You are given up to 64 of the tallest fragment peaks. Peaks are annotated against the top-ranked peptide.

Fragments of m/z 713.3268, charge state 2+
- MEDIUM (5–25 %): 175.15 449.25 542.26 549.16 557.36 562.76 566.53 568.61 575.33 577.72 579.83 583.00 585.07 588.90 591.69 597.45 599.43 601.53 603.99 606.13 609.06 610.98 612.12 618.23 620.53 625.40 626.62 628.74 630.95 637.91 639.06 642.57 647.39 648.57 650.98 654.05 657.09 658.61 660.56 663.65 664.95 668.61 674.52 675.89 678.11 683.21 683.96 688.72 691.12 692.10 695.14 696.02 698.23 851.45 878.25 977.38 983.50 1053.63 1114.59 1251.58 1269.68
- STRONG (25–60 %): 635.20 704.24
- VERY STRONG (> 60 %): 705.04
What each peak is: 704.24 = prec-H2O++, 851.45 = y7, 575.33 = b5, 674.52 = b6, 647.39 = y5-H2O, 977.38 = b9, 1251.58 = b11, 1114.59 = b10, 557.36 = b5-H2O, 1053.63 = y9, 175.15 = y1, 449.25 = y3, 1269.68 = y11, 583.00 = y10-H2O++
Peptide: RSESDVSSEHHR, probability 99%
Modified residues: none | Molecular formula: C55H88N22O23 | Matched intensity: 26% | From protein: Serine/threonine-protein kinase BRSK1 (BRSK1, A0A6J0TJ53) | Order taken from the database: S2-E3, S4-D5, S7-E9

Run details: Sample source (organism): Pogona vitticeps. Proteins were proteolysed with trypsin. Mass spectrometer: Orbitrap Fusion Lumos. Fragment tolerance: 0.5 m/z.